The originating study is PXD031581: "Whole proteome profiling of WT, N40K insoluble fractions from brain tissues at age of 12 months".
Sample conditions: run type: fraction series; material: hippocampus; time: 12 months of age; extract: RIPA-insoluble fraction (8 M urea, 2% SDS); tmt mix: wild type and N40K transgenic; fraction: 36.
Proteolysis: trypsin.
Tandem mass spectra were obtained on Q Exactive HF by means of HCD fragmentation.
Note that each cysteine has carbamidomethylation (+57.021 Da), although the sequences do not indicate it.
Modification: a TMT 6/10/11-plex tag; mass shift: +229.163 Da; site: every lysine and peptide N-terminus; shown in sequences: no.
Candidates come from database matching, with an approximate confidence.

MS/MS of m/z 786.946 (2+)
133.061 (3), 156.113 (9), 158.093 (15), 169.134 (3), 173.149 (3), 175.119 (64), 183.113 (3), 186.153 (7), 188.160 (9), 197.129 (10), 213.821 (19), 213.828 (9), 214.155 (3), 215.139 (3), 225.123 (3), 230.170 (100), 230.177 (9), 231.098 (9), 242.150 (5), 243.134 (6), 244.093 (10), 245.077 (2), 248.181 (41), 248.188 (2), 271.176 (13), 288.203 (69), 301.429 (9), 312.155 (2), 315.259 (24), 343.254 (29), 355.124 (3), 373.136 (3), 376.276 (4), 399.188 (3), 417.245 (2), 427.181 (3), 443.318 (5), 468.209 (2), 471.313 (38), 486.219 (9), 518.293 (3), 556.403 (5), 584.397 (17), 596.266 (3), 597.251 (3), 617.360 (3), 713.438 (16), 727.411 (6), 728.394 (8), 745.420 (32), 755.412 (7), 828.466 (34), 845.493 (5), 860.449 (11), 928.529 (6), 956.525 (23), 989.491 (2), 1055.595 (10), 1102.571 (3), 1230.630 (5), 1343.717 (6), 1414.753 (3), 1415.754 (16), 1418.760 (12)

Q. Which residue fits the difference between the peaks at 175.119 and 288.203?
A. The residue matching the gap of 113.084 is leucine or isoleucine (L/I), residue mass 113.084.

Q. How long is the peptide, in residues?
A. The peptide has 11 residues.

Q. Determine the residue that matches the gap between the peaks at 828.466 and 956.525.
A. The difference is 128.059, which corresponds to glutamine (Q), residue mass 128.059.

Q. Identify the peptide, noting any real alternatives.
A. LQLEDQVTELR (99%)

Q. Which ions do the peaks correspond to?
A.
m/z 175.119: y1 +R
m/z 288.203: y2 +L
m/z 417.245: y3 +E
m/z 518.293: y4 +T
m/z 617.360: y5 +V
m/z 745.420: y6 +Q
m/z 860.449: y7 +D
m/z 989.491: y8 +E
m/z 1102.571: y9 +L
m/z 1230.630: y10 +Q
m/z 343.254: b1 +L
m/z 471.313: b2 +Q
m/z 584.397: b3 +L
m/z 713.438: b4 +E
m/z 828.466: b5 +D
m/z 956.525: b6 +Q
m/z 1055.595: b7 +V
m/z 158.093: y1-17
m/z 271.176: y2-17
m/z 727.411: y6-18
m/z 728.394: y6-17
m/z 315.259: a1
m/z 443.318: a2
m/z 556.403: a3
m/z 928.529: a6
m/z 214.155: int(QL-28)
m/z 215.139: int(LE-28)
m/z 225.123: int(LE-18)
m/z 231.098: int(TE)
m/z 242.150: int(QL)
m/z 243.134: int(LE)
m/z 244.093: int(DQ)
m/z 245.077: int(ED)
m/z 355.124: int(EDQ-18)
m/z 373.136: int(EDQ)
m/z 486.219: int(QLED)
m/z 230.170: intact tag

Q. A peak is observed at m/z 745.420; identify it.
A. It is y6 at m/z 745.420: the last 6 residues (QVTELR), charge 1+.

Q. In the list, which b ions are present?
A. b1, b2, b3, b4, b5, b6 and b7.